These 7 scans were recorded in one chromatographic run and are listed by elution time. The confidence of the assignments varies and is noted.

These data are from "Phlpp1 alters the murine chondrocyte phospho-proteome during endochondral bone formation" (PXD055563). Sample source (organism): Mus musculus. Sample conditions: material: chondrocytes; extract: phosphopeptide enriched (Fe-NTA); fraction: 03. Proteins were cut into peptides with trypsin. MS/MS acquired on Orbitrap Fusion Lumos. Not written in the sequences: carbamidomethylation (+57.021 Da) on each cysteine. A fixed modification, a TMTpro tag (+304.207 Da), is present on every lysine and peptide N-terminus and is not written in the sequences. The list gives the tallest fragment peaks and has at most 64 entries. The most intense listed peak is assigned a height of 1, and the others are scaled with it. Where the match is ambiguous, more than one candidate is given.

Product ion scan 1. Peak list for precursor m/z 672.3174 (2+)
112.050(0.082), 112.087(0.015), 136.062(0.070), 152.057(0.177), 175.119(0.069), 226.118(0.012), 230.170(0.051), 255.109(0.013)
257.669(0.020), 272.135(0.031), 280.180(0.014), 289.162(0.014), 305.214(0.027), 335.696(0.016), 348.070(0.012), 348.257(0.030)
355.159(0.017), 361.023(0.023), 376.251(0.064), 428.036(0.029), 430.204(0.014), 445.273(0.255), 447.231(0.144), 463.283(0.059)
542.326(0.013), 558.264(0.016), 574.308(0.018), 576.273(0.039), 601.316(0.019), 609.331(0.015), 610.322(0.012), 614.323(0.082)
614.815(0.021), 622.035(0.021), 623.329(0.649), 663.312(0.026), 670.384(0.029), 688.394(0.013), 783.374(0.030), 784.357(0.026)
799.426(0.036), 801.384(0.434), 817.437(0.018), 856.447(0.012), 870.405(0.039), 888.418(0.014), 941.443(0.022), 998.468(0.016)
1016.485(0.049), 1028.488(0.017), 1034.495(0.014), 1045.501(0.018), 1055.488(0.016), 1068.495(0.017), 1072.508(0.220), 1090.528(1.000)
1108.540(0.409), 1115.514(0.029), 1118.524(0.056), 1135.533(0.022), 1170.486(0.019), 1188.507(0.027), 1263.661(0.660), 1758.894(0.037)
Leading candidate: AS(+79.97)PQEGTNR [very high]
Modifications: phosphorylation on S2; Calculated mass: 1342.6203 Da; Bond coverage: 6 of 8; Protein match: Histone-lysine N-methyltransferase EHMT1 (Ehmt1, Q5DW34); Stretches of unproven order: P3-Q4, G6-T7
Identified fragments:
112.050(0.082) "n/a", 112.087(0.015) "imm. R-NH3", 136.062(0.070) "n/a", 152.057(0.177) "n/a", 175.119(0.069) "y1", 226.118(0.012) "n/a", 230.170(0.051) "n/a", 255.109(0.013) "n/a"
257.669(0.020) "n/a", 272.135(0.031) "y2-NH3", 280.180(0.014) "n/a", 289.162(0.014) "y2", 305.214(0.027) "tag ion", 335.696(0.016) "n/a", 348.070(0.012) "n/a", 348.257(0.030) "a1"
355.159(0.017) "PQE internal", 361.023(0.023) "n/a", 376.251(0.064) "b1", 428.036(0.029) "n/a", 430.204(0.014) "y4-NH3", 445.273(0.255) "b2-H3PO4", 447.231(0.144) "y4", 463.283(0.059) "n/a"
542.326(0.013) "b3-H3PO4", 558.264(0.016) "y5-H2O", 574.308(0.018) "n/a", 576.273(0.039) "y5", 601.316(0.019) "n/a", 609.331(0.015) "n/a", 610.322(0.012) "n/a", 614.323(0.082) "n/a"
614.815(0.021) "n/a", 622.035(0.021) "n/a", 623.329(0.649) "precursor-H3PO4^2", 663.312(0.026) "precursor-H2O^2", 670.384(0.029) "b4-H3PO4", 688.394(0.013) "n/a", 783.374(0.030) "y7-H2O", 784.357(0.026) "y7-NH3"
799.426(0.036) "b5-H3PO4", 801.384(0.434) "y7", 817.437(0.018) "n/a", 856.447(0.012) "b6-H3PO4", 870.405(0.039) "y8-H3PO4", 888.418(0.014) "n/a", 941.443(0.022) "n/a", 998.468(0.016) "n/a"
1016.485(0.049) "n/a", 1028.488(0.017) "n/a", 1034.495(0.014) "n/a", 1045.501(0.018) "n/a", 1055.488(0.016) "n/a", 1068.495(0.017) "n/a", 1072.508(0.220) "n/a", 1090.528(1.000) "n/a"
1108.540(0.409) "n/a", 1115.514(0.029) "n/a", 1118.524(0.056) "n/a", 1135.533(0.022) "n/a", 1170.486(0.019) "n/a", 1188.507(0.027) "n/a", 1263.661(0.660) "n/a", 1758.894(0.037) "n/a"

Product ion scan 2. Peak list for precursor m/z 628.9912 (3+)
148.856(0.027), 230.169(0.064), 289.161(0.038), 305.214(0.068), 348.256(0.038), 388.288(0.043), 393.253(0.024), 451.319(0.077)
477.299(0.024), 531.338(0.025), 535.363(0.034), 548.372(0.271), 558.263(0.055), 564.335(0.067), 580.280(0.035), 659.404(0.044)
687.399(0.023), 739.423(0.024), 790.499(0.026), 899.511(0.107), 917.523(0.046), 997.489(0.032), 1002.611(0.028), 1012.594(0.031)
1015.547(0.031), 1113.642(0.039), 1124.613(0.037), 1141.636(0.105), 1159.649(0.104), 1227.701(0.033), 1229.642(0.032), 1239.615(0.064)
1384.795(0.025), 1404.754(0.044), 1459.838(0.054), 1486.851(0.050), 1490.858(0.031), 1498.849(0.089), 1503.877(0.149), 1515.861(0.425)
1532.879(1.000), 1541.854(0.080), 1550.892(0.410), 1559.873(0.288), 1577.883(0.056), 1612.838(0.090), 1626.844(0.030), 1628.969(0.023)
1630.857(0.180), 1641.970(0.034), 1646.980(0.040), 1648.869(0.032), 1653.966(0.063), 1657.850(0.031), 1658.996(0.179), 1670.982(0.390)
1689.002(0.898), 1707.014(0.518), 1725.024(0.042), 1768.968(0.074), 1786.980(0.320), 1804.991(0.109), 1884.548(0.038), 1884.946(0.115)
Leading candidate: RGSRS(+79.97)S(+79.97)IEPK [low]; alternatively RGS(+79.97)RS(+79.97)SIEPK [very low]; alternatively RGS(+79.97)RSS(+79.97)IEPK [very low]
Protein match: Serine/arginine repetitive matrix protein 2 (Srrm2, Q8BTI8)
Identified fragments for the leading candidate:
148.856(0.027) "n/a", 230.169(0.064) "n/a", 289.161(0.038) "n/a", 305.214(0.068) "tag ion", 348.256(0.038) "n/a", 388.288(0.043) "n/a", 393.253(0.024) "n/a", 451.319(0.077) "y1"
477.299(0.024) "n/a", 531.338(0.025) "y2-NH3", 535.363(0.034) "n/a", 548.372(0.271) "y2", 558.263(0.055) "n/a", 564.335(0.067) "n/a", 580.280(0.035) "n/a", 659.404(0.044) "y3-H2O"
687.399(0.023) "n/a", 739.423(0.024) "n/a", 790.499(0.026) "y4", 899.511(0.107) "n/a", 917.523(0.046) "n/a", 997.489(0.032) "b6-H3PO4", 1002.611(0.028) "n/a", 1012.594(0.031) "n/a"
1015.547(0.031) "n/a", 1113.642(0.039) "n/a", 1124.613(0.037) "n/a", 1141.636(0.105) "n/a", 1159.649(0.104) "n/a", 1227.701(0.033) "n/a", 1229.642(0.032) "n/a", 1239.615(0.064) "b8-H3PO4"
1384.795(0.025) "n/a", 1404.754(0.044) "n/a", 1459.838(0.054) "n/a", 1486.851(0.050) "n/a", 1490.858(0.031) "n/a", 1498.849(0.089) "n/a", 1503.877(0.149) "n/a", 1515.861(0.425) "n/a"
1532.879(1.000) "n/a", 1541.854(0.080) "n/a", 1550.892(0.410) "n/a", 1559.873(0.288) "n/a", 1577.883(0.056) "n/a", 1612.838(0.090) "n/a", 1626.844(0.030) "n/a", 1628.969(0.023) "n/a"
1630.857(0.180) "n/a", 1641.970(0.034) "n/a", 1646.980(0.040) "n/a", 1648.869(0.032) "n/a", 1653.966(0.063) "n/a", 1657.850(0.031) "n/a", 1658.996(0.179) "n/a", 1670.982(0.390) "n/a"
1689.002(0.898) "n/a", 1707.014(0.518) "n/a", 1725.024(0.042) "n/a", 1768.968(0.074) "n/a", 1786.980(0.320) "n/a", 1804.991(0.109) "n/a", 1884.548(0.038) "n/a", 1884.946(0.115) "n/a"

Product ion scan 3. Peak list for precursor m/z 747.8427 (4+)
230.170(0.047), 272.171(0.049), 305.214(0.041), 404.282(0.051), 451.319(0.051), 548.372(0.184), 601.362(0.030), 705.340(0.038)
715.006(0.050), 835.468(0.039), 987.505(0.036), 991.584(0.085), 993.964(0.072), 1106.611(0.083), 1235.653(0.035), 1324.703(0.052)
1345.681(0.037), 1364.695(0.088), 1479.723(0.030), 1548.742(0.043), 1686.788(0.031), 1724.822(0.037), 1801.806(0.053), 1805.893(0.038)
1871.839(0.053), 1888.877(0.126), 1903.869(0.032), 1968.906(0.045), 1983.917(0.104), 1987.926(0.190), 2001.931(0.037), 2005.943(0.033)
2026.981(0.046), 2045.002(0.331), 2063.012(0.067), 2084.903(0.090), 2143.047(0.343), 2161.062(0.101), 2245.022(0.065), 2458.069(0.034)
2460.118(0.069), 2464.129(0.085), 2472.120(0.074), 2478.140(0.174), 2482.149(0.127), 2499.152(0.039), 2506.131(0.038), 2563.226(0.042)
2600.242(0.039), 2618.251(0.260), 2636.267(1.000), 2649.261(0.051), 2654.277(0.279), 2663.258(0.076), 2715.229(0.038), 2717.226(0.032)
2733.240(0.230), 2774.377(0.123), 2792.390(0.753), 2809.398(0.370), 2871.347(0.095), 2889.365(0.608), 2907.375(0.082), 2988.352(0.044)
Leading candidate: VQS(+79.97)QEETRS(+79.97)DEEDRASEPK [moderate]; alternatively VQS(+79.97)QEET(+79.97)RSDEEDRASEPK [very low]
Protein match: Zinc finger CCCH domain-containing protein 18 (Zc3h18, Q0P678)
Identified fragments for the leading candidate:
230.170(0.047) "n/a", 272.171(0.049) "n/a", 305.214(0.041) "tag ion", 404.282(0.051) "b1", 451.319(0.051) "y1", 548.372(0.184) "y2", 601.362(0.030) "b3-H3PO4", 705.340(0.038) "n/a"
715.006(0.050) "n/a", 835.468(0.039) "n/a", 987.505(0.036) "b6-H3PO4", 991.584(0.085) "y6", 993.964(0.072) "n/a", 1106.611(0.083) "y7", 1235.653(0.035) "y8", 1324.703(0.052) "n/a"
1345.681(0.037) "n/a", 1364.695(0.088) "y9", 1479.723(0.030) "y10", 1548.742(0.043) "y11-H3PO4", 1686.788(0.031) "n/a", 1724.822(0.037) "n/a", 1801.806(0.053) "n/a", 1805.893(0.038) "y13-H3PO4"
1871.839(0.053) "n/a", 1888.877(0.126) "n/a", 1903.869(0.032) "y13", 1968.906(0.045) "n/a", 1983.917(0.104) "n/a", 1987.926(0.190) "n/a", 2001.931(0.037) "n/a", 2005.943(0.033) "n/a"
2026.981(0.046) "n/a", 2045.002(0.331) "n/a", 2063.012(0.067) "n/a", 2084.903(0.090) "n/a", 2143.047(0.343) "n/a", 2161.062(0.101) "n/a", 2245.022(0.065) "n/a", 2458.069(0.034) "n/a"
2460.118(0.069) "n/a", 2464.129(0.085) "n/a", 2472.120(0.074) "n/a", 2478.140(0.174) "n/a", 2482.149(0.127) "n/a", 2499.152(0.039) "n/a", 2506.131(0.038) "n/a", 2563.226(0.042) "n/a"
2600.242(0.039) "n/a", 2618.251(0.260) "n/a", 2636.267(1.000) "n/a", 2649.261(0.051) "n/a", 2654.277(0.279) "n/a", 2663.258(0.076) "n/a", 2715.229(0.038) "n/a", 2717.226(0.032) "n/a"
2733.240(0.230) "n/a", 2774.377(0.123) "n/a", 2792.390(0.753) "n/a", 2809.398(0.370) "n/a", 2871.347(0.095) "n/a", 2889.365(0.608) "n/a", 2907.375(0.082) "n/a", 2988.352(0.044) "precursor"

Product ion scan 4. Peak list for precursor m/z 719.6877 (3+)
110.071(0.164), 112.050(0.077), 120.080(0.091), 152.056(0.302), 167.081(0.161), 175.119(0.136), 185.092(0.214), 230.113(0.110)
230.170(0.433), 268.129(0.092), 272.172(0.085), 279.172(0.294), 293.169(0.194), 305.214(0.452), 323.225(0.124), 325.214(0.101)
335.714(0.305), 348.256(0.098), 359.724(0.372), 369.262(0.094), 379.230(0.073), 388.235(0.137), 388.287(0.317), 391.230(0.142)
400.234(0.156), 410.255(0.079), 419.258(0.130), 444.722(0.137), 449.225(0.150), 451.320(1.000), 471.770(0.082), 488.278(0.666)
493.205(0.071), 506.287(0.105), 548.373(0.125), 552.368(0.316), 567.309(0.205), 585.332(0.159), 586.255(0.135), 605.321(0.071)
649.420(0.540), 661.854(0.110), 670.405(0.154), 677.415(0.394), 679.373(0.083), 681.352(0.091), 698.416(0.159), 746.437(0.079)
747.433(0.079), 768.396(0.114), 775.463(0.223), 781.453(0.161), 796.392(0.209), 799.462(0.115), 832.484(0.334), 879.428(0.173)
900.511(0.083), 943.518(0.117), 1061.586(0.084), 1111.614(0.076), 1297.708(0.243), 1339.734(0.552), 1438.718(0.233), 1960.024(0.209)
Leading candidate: GGS(+79.97)PLTTTQGGS(+79.97)PTK [very high]
Modifications: phosphorylation on S3 and phosphorylation on S12; Calculated mass: 2156.0413 Da; Bond coverage: 6 of 14; Protein match: Catenin delta-2 (Ctnnd2, O35927); Stretches of unproven order: G1-G2, P4-L5, T6-S12
Identified fragments:
110.071(0.164) "n/a", 112.050(0.077) "n/a", 120.080(0.091) "n/a", 152.056(0.302) "n/a", 167.081(0.161) "n/a", 175.119(0.136) "n/a", 185.092(0.214) "n/a", 230.113(0.110) "n/a"
230.170(0.433) "n/a", 268.129(0.092) "n/a", 272.172(0.085) "n/a", 279.172(0.294) "n/a", 293.169(0.194) "n/a", 305.214(0.452) "tag ion", 323.225(0.124) "n/a", 325.214(0.101) "y3^2"
335.714(0.305) "n/a", 348.256(0.098) "n/a", 359.724(0.372) "y4-H3PO4^2", 369.262(0.094) "n/a", 379.230(0.073) "n/a", 388.235(0.137) "y5-H3PO4^2", 388.287(0.317) "n/a", 391.230(0.142) "n/a"
400.234(0.156) "n/a", 410.255(0.079) "n/a", 419.258(0.130) "b2", 444.722(0.137) "n/a", 449.225(0.150) "n/a", 451.320(1.000) "y1", 471.770(0.082) "n/a", 488.278(0.666) "b3-H3PO4"
493.205(0.071) "n/a", 506.287(0.105) "n/a", 548.373(0.125) "n/a", 552.368(0.316) "y2", 567.309(0.205) "n/a", 585.332(0.159) "b4-H3PO4", 586.255(0.135) "b3", 605.321(0.071) "n/a"
649.420(0.540) "y3", 661.854(0.110) "n/a", 670.405(0.154) "n/a", 677.415(0.394) "n/a", 679.373(0.083) "n/a", 681.352(0.091) "n/a", 698.416(0.159) "b5-H3PO4", 746.437(0.079) "n/a"
747.433(0.079) "n/a", 768.396(0.114) "a5", 775.463(0.223) "y5-H3PO4", 781.453(0.161) "n/a", 796.392(0.209) "b5", 799.462(0.115) "b6-H3PO4", 832.484(0.334) "y6-H3PO4", 879.428(0.173) "b6-H2O"
900.511(0.083) "b7-H3PO4", 943.518(0.117) "n/a", 1061.586(0.084) "y8-H3PO4", 1111.614(0.076) "n/a", 1297.708(0.243) "n/a", 1339.734(0.552) "n/a", 1438.718(0.233) "n/a", 1960.024(0.209) "n/a"

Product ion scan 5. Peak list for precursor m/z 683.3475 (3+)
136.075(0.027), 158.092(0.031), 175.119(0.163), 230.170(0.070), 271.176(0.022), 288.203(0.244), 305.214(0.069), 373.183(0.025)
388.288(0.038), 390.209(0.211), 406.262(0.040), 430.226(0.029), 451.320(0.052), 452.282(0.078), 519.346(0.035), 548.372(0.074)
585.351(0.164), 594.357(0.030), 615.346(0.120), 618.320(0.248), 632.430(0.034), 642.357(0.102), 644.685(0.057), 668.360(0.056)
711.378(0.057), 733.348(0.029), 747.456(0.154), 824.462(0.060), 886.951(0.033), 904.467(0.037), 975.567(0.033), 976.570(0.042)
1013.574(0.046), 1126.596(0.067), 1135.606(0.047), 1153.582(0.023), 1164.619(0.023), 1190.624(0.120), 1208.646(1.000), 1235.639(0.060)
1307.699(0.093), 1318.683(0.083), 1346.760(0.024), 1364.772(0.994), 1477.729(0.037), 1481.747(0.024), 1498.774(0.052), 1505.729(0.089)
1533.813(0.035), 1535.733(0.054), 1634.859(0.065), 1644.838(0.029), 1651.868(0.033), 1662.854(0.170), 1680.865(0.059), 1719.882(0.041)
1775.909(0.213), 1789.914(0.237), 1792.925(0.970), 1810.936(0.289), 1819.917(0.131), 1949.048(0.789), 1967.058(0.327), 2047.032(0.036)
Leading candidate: FYPNSGRLS(+79.97)GPAELR [very high]
Modifications: phosphorylation on S9; Calculated mass: 2047.0213 Da; Bond coverage: 6 of 14; Protein match: Melanoma inhibitory activity protein 2 (Mia2, Q91ZV0); Stretches of unproven order: P3-R7, L8-S9, G10-E13
Identified fragments:
136.075(0.027) "imm. Y", 158.092(0.031) "y1-NH3", 175.119(0.163) "y1", 230.170(0.070) "n/a", 271.176(0.022) "y2-NH3", 288.203(0.244) "y2", 305.214(0.069) "tag ion", 373.183(0.025) "n/a"
388.288(0.038) "n/a", 390.209(0.211) "n/a", 406.262(0.040) "n/a", 430.226(0.029) "n/a", 451.320(0.052) "n/a", 452.282(0.078) "b1", 519.346(0.035) "n/a", 548.372(0.074) "n/a"
585.351(0.164) "n/a", 594.357(0.030) "n/a", 615.346(0.120) "b2", 618.320(0.248) "n/a", 632.430(0.034) "n/a", 642.357(0.102) "y6", 644.685(0.057) "n/a", 668.360(0.056) "y13-H3PO4^2"
711.378(0.057) "y7-H3PO4", 733.348(0.029) "n/a", 747.456(0.154) "n/a", 824.462(0.060) "y8-H3PO4", 886.951(0.033) "n/a", 904.467(0.037) "n/a", 975.567(0.033) "n/a", 976.570(0.042) "n/a"
1013.574(0.046) "n/a", 1126.596(0.067) "b7", 1135.606(0.047) "n/a", 1153.582(0.023) "n/a", 1164.619(0.023) "n/a", 1190.624(0.120) "n/a", 1208.646(1.000) "n/a", 1235.639(0.060) "n/a"
1307.699(0.093) "n/a", 1318.683(0.083) "n/a", 1346.760(0.024) "n/a", 1364.772(0.994) "n/a", 1477.729(0.037) "n/a", 1481.747(0.024) "n/a", 1498.774(0.052) "y14-H3PO4", 1505.729(0.089) "n/a"
1533.813(0.035) "b12-H3PO4", 1535.733(0.054) "n/a", 1634.859(0.065) "n/a", 1644.838(0.029) "n/a", 1651.868(0.033) "n/a", 1662.854(0.170) "b13-H3PO4", 1680.865(0.059) "n/a", 1719.882(0.041) "n/a"
1775.909(0.213) "n/a", 1789.914(0.237) "n/a", 1792.925(0.970) "n/a", 1810.936(0.289) "n/a", 1819.917(0.131) "n/a", 1949.048(0.789) "n/a", 1967.058(0.327) "n/a", 2047.032(0.036) "n/a"
Likely also present: TLLDIDNTR (2+), giving y3 390.209, b2 519.346, y5 618.320, b3 632.430, y6 733.348, b4 747.456, b6 975.567

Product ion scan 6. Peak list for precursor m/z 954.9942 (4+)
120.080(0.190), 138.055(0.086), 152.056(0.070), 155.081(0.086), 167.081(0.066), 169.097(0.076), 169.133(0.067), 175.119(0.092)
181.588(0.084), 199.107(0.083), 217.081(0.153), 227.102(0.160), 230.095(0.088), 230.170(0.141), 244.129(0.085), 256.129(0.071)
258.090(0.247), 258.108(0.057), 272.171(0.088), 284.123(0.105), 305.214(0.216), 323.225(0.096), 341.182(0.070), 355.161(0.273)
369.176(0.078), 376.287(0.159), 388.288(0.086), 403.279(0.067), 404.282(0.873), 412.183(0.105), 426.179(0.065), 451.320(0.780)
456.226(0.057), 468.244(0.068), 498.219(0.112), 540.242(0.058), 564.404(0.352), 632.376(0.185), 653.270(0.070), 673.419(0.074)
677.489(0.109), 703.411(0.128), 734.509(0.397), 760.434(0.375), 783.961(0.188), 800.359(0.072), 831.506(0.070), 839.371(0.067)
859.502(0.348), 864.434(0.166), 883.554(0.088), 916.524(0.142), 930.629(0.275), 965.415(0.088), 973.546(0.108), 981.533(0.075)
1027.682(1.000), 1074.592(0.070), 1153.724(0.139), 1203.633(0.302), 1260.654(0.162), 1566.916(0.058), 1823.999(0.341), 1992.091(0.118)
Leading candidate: VPMAGVGGTEGPEQLPAPCPSQTGS(+79.97)PPVGLIK [high]
Modifications: phosphorylation on S25; Calculated mass: 3815.9488 Da; Bond coverage: 16 of 31; Protein match: Ataxin-2-like protein (Atxn2l, Q7TQH0); Stretches of unproven order: P2-M3, P12-S25, P27-V28
Identified fragments:
120.080(0.190) "n/a", 138.055(0.086) "n/a", 152.056(0.070) "n/a", 155.081(0.086) "GP internal", 167.081(0.066) "n/a", 169.097(0.076) "PA internal", 169.133(0.067) "n/a", 175.119(0.092) "n/a"
181.588(0.084) "n/a", 199.107(0.083) "PE-CO internal", 217.081(0.153) "n/a", 227.102(0.160) "PE internal", 230.095(0.088) "PC-CO internal", 230.170(0.141) "n/a", 244.129(0.085) "n/a", 256.129(0.071) "n/a"
258.090(0.247) "PC internal", 258.108(0.057) "EQ internal", 272.171(0.088) "n/a", 284.123(0.105) "EGP internal", 305.214(0.216) "tag ion", 323.225(0.096) "n/a", 341.182(0.070) "n/a", 355.161(0.273) "PEQ internal"
369.176(0.078) "n/a", 376.287(0.159) "a1", 388.288(0.086) "n/a", 403.279(0.067) "n/a", 404.282(0.873) "b1", 412.183(0.105) "GPEQ internal", 426.179(0.065) "PAPC internal", 451.320(0.780) "y1"
456.226(0.057) "PMAGV internal", 468.244(0.068) "PEQL internal", 498.219(0.112) "n/a", 540.242(0.058) "n/a", 564.404(0.352) "y2", 632.376(0.185) "b3", 653.270(0.070) "n/a", 673.419(0.074) "n/a"
677.489(0.109) "y3", 703.411(0.128) "b4", 734.509(0.397) "y4", 760.434(0.375) "b5", 783.961(0.188) "y13-H3PO4^2", 800.359(0.072) "n/a", 831.506(0.070) "a6", 839.371(0.067) "n/a"
859.502(0.348) "b6", 864.434(0.166) "n/a", 883.554(0.088) "n/a", 916.524(0.142) "b7", 930.629(0.275) "y6", 965.415(0.088) "n/a", 973.546(0.108) "b8", 981.533(0.075) "n/a"
1027.682(1.000) "y7", 1074.592(0.070) "b9", 1153.724(0.139) "y9-H3PO4", 1203.633(0.302) "b10", 1260.654(0.162) "b11", 1566.916(0.058) "y13-H3PO4", 1823.999(0.341) "y15-H3PO4", 1992.091(0.118) "y17-H3PO4"

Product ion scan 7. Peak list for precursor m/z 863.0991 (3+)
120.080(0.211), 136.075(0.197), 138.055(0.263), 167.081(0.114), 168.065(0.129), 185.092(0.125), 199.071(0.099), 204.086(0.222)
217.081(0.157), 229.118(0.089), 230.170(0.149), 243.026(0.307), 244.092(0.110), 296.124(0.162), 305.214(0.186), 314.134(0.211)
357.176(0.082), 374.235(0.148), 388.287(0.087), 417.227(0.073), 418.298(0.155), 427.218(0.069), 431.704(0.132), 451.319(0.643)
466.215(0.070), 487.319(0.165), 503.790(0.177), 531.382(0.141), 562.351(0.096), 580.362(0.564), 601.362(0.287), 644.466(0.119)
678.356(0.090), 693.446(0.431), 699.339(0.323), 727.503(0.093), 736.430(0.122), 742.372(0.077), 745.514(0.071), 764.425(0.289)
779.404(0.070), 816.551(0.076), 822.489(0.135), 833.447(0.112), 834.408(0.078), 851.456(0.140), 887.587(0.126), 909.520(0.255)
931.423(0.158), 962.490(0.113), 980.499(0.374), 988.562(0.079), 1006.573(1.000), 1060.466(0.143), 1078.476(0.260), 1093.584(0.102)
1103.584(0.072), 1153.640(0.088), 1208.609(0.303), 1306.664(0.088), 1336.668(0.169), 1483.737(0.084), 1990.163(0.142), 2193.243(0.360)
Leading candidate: S(+79.97)INYSELDQFPSELEK [very high]
Modifications: phosphorylation on S1; Calculated mass: 2586.2752 Da; Bond coverage: 9 of 15; Protein match: Lymphocyte-specific helicase (Hells, Q60848); Stretches of unproven order: S1-N3, Y4-E6, L7-Q9
Identified fragments:
120.080(0.211) "imm. F", 136.075(0.197) "imm. Y", 138.055(0.263) "n/a", 167.081(0.114) "PS-H2O internal", 168.065(0.129) "n/a", 185.092(0.125) "PS internal", 199.071(0.099) "SE-H2O internal", 204.086(0.222) "n/a"
217.081(0.157) "SE internal", 229.118(0.089) "LD internal", 230.170(0.149) "n/a", 243.026(0.307) "n/a", 244.092(0.110) "DQ internal", 296.124(0.162) "PSE-H2O internal", 305.214(0.186) "tag ion", 314.134(0.211) "PSE internal"
357.176(0.082) "LDQ internal", 374.235(0.148) "n/a", 388.287(0.087) "n/a", 417.227(0.073) "n/a", 418.298(0.155) "n/a", 427.218(0.069) "PSEL internal", 431.704(0.132) "n/a", 451.319(0.643) "y1"
466.215(0.070) "n/a", 487.319(0.165) "b2-H3PO4", 503.790(0.177) "y6^2", 531.382(0.141) "n/a", 562.351(0.096) "y2-H2O", 580.362(0.564) "y2", 601.362(0.287) "b3-H3PO4", 644.466(0.119) "n/a"
678.356(0.090) "n/a", 693.446(0.431) "y3", 699.339(0.323) "b3", 727.503(0.093) "n/a", 736.430(0.122) "n/a", 742.372(0.077) "n/a", 745.514(0.071) "n/a", 764.425(0.289) "b4-H3PO4"
779.404(0.070) "n/a", 816.551(0.076) "n/a", 822.489(0.135) "y4", 833.447(0.112) "n/a", 834.408(0.078) "n/a", 851.456(0.140) "b5-H3PO4", 887.587(0.126) "n/a", 909.520(0.255) "y5"
931.423(0.158) "b5-H2O", 962.490(0.113) "n/a", 980.499(0.374) "b6-H3PO4", 988.562(0.079) "y6-H2O", 1006.573(1.000) "y6", 1060.466(0.143) "b6-H2O", 1078.476(0.260) "b6", 1093.584(0.102) "b7-H3PO4"
1103.584(0.072) "n/a", 1153.640(0.088) "y7", 1208.609(0.303) "b8-H3PO4", 1306.664(0.088) "n/a", 1336.668(0.169) "b9-H3PO4", 1483.737(0.084) "b10-H3PO4", 1990.163(0.142) "n/a", 2193.243(0.360) "n/a"